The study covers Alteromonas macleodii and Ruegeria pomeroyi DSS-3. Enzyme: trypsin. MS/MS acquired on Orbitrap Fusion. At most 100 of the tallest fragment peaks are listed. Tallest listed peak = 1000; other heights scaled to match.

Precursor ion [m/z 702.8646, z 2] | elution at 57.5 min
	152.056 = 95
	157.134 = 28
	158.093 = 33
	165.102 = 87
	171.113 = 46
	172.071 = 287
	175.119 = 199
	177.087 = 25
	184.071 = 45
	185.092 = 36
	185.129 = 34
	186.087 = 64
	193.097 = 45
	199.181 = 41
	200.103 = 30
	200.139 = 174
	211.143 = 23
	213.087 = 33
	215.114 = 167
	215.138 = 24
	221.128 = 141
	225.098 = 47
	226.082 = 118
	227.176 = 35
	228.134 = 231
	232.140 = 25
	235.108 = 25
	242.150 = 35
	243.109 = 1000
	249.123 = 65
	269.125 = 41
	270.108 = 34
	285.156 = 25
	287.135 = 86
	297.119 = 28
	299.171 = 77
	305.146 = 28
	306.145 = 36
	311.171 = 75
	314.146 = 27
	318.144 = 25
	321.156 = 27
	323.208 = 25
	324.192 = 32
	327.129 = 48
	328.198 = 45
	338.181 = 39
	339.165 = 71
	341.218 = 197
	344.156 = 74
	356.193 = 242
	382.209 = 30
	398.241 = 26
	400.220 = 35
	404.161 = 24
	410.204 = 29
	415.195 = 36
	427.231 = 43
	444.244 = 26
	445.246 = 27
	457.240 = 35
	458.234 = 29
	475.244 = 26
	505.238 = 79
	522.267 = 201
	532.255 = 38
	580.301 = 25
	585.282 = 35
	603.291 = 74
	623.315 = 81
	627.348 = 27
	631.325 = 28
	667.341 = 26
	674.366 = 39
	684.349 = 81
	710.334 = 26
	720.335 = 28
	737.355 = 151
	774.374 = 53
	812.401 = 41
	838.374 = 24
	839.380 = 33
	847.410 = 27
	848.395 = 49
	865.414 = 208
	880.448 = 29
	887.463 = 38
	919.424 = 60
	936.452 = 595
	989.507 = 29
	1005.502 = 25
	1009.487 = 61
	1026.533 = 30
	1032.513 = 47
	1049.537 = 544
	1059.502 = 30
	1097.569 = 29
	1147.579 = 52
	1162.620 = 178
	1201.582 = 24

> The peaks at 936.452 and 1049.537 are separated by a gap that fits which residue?
Observed 113.085, residue mass 113.084, matched to leucine or isoleucine (L/I).

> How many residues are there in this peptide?
Length: 13 residues.

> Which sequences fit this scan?
NGAIIAQNTPSYR [0.99]

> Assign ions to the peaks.
243.109 = b3+ | 936.452 = y8+ | 1049.537 = y9+ | 172.071 = b2+ | 356.193 = b4+ | 865.414 = y7+ | 522.267 = y4+ | 175.119 = y1+ | 1162.620 = y10+ | 215.114 = a3+ | 737.355 = y6+ | 226.082 = b3-NH3+ | 623.315 = y5+ | 505.238 = y4-NH3+ | 344.156 = internal QNT | 339.165 = b4-NH3+ | 919.424 = y8-NH3+ | 848.395 = y7-NH3+ | 1032.513 = y9-NH3+ | 225.098 = b3-H2O+ | 328.198 = a4+ | 427.231 = internal IAQN | 199.181 = internal II-CO | 338.181 = y2+ | 415.195 = internal AQNT | 185.092 = internal PS | 242.150 = internal GAI | 227.176 = internal II | 185.129 = internal AI | 158.093 = y1-NH3+ | 200.103 = internal AQ | 157.134 = internal AI-CO | 720.335 = y6-NH3+ | 314.146 = internal AQN | 847.410 = y7-H2O+ | 321.156 = y2-NH3+

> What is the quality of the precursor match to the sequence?
Error -0.8 ppm vs. calculated m/z 702.8651.